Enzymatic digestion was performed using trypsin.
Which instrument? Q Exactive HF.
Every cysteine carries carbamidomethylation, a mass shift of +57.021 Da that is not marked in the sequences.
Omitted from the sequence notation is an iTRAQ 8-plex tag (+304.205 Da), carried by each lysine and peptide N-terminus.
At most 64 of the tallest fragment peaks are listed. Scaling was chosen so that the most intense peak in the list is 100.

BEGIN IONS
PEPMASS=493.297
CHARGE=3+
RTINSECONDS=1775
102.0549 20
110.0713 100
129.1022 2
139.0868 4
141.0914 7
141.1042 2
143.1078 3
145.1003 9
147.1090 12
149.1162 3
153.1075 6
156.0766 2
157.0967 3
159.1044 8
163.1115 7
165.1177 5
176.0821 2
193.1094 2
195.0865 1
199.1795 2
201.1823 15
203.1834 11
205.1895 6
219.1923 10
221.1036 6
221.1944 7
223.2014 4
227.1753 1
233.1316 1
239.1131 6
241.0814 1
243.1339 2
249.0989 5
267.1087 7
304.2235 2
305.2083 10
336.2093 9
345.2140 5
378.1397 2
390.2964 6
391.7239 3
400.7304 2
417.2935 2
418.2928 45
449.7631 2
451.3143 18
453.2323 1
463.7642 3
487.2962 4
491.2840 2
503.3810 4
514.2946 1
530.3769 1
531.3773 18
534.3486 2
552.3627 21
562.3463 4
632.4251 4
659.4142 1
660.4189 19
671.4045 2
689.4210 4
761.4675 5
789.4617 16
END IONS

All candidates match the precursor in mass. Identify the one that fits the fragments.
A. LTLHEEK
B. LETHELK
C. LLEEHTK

Best fit: C

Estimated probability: 98%
Fragment ions: y1 451.3143 | y2 552.3627 | y3 689.4210 | y3^2 345.2140 | b1 418.2928 | b2 531.3773 | b3 660.4189 | b4 789.4617 | b5^2 463.7642 | y2-18 534.3486 | y3-18 671.4045 | y3-18^2 336.2093 | y4-18^2 400.7304 | a1 390.2964 | a2 503.3810 | a3 632.4251 | a4 761.4675 | precursor-18^3 487.2962 | internal HT-18 221.1036 | internal HT 239.1131 | internal LE 243.1339 | internal EH-18 249.0989 | internal EH 267.1087 | E immonium 102.0549 | H immonium 110.0713 | whole tag 305.2083